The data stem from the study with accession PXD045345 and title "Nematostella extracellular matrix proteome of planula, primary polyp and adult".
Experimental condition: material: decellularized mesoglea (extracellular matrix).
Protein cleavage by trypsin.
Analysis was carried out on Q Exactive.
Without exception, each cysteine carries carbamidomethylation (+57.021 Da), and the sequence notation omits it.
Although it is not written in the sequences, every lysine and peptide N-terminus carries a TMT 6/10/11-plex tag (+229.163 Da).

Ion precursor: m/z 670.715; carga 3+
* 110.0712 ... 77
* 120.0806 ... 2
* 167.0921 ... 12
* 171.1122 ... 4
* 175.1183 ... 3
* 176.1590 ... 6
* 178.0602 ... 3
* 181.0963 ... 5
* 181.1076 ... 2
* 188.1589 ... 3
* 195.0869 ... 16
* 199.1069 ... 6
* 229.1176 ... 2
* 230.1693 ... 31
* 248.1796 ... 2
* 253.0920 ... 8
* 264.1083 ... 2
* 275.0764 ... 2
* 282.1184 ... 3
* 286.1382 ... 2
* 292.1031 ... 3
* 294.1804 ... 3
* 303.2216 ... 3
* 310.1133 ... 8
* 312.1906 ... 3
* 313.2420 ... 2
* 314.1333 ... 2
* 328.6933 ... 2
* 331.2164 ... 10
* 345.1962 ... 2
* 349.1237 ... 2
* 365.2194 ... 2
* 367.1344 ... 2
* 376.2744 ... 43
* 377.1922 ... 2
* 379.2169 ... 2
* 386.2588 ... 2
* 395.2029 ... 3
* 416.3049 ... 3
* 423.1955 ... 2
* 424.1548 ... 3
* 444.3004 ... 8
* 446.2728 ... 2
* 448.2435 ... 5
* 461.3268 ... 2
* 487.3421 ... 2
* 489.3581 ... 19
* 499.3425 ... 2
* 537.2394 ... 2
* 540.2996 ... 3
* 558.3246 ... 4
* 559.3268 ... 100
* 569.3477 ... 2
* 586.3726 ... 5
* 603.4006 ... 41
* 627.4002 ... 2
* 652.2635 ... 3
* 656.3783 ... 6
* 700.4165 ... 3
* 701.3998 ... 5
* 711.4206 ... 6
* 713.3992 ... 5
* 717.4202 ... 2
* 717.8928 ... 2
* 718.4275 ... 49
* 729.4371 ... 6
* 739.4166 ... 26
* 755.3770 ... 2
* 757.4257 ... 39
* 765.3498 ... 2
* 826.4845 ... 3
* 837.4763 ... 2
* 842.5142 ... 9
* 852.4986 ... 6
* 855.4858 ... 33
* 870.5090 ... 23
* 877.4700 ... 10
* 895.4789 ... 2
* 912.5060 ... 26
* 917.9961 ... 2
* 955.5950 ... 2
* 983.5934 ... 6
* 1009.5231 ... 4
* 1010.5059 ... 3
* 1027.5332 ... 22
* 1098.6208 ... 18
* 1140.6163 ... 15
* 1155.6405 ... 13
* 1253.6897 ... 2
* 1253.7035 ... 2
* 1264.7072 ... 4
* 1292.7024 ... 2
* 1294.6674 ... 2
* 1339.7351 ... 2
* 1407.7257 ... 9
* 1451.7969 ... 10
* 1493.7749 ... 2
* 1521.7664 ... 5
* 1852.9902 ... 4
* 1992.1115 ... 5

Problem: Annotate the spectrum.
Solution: 559.3268: b3 | 110.0712: immonium H | 718.4275: y4 | 376.2744: y1 | 603.4006: y3 | 757.4257: b5 | 855.4858: y5 | 230.1693: cleaved tag | 912.5060: y6 | 739.4166: b5-H2O | 870.5090: b6 | 1027.5332: y7 | 489.3581: y2 | 1098.6208: b8 | 195.0869: internal GH | 1140.6163: y8 | 1155.6405: b9 | 167.0921: internal GH-CO | 331.2164: b1 | 1451.7969: y11 | 1407.7257: b11 | 842.5142: a6 | 444.3004: b2 | 253.0920: internal HD | 310.1133: internal DGH | 852.4986: b6-H2O | 983.5934: b7 | 656.3783: b4 | 199.1069: internal PT | 1521.7664: b12 | 181.0963: internal PT-H2O | 701.3998: y4-NH3 | 448.2435: y6-NH3++ | 586.3726: y3-NH3 | 1264.7072: a10 | 171.1122: internal PT-CO | 1009.5231: y7-H2O | 303.2216: a1 | 700.4165: y4-H2O | 416.3049: a2 | 1010.5059: y7-NH3 | 540.2996: internal PTILD | 424.1548: internal GHDN | 294.1804: internal PTI-H2O | 312.1906: internal PTI | 837.4763: y5-H2O | 1253.7035: y9 | 367.1344: internal HDN | 895.4789: y6-NH3 | 229.1176: internal LD | 1292.7024: b10 | 286.1382: internal LDG | 717.8928: y11-NH3++ | 955.5950: a7 | 314.1333: internal DPT | 1493.7749: a12 | 423.1955: internal LDGH

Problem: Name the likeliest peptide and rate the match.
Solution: TLDPTILDGHDNLK, high

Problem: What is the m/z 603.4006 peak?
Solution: The peak at m/z 603.4006 belongs to y3, i.e. the last 3 residues (NLK), charge 1+.

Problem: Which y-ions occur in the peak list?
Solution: y1, y2, y3, y4, y5, y6, y7, y8, y9 and y11.